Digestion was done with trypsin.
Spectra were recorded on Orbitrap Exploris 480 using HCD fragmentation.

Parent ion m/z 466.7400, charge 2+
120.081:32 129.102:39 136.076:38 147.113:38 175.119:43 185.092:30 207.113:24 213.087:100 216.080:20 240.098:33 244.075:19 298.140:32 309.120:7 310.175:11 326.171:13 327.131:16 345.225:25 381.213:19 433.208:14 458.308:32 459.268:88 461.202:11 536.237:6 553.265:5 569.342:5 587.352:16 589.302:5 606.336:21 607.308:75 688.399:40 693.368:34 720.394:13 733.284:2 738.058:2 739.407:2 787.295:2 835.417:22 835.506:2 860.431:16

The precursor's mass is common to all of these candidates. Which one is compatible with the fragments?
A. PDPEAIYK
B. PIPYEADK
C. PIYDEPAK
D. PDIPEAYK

The answer is D. Totals of matched b and y ions: 5 for A, 2 for B, 2 for C and 8 for D.

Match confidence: very strong, 99%
Peak labels: 147.113: y1, 310.175: y2, 381.213: y3, 607.308: y5, 720.394: y6, 835.417: y7, 213.087: b2, 326.171: b3, 129.102: y1-H2O, 589.302: y5-H2O, 185.092: a2, 298.140: internal PEA, 461.202: internal PEAY, 136.076: imm(Y)